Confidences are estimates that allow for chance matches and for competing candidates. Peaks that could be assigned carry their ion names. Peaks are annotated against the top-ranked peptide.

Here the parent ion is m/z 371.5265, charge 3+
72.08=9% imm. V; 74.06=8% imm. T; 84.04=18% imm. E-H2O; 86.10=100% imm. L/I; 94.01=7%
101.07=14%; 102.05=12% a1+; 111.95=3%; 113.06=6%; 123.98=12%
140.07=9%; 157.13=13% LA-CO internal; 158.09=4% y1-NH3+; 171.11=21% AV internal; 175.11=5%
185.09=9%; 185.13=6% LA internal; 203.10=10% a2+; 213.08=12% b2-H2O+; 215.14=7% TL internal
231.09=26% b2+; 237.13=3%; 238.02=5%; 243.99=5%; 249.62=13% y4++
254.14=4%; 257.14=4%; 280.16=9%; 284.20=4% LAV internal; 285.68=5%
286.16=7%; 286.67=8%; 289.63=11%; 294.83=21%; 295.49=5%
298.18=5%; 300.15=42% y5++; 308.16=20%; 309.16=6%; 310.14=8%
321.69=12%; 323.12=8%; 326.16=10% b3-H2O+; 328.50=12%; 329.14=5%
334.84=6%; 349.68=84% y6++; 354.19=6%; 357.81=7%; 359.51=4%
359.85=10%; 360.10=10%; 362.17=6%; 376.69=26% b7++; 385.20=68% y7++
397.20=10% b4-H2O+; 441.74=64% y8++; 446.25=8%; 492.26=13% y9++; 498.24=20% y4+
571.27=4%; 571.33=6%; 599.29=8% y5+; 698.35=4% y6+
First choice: ETLAVTHGER - very strong
PTMs: none; Formula: C46H77N15O17; Calculated monoisotopic mass: 1111.5622 Da; Error: -4.1 ppm; Explained intensity: 67%; Bond coverage: 7 of 9; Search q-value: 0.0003; Taxon: Haloferax mediterranei; Observed mass: 1111.558 Da

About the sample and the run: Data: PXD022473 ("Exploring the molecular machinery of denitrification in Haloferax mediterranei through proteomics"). The sample originates from Haloferax mediterranei ATCC 33500. Experimental condition: strain: R-4 (ATCC 33500); material: membrane fraction (detergent micelles); genotype: wild type; treatment: anaerobic with 50 mM nitrate (denitrifying); time: 6 days anaerobic incubation; medium: 20% salt water with 0.5% yeast extract; extract: Triton X-100 solubilised membrane proteins; method: reversed-phase peptide LC, positive ESI QTOF, Auto MS/MS. Proteins were proteolysed with trypsin. Fragmentation method: CID.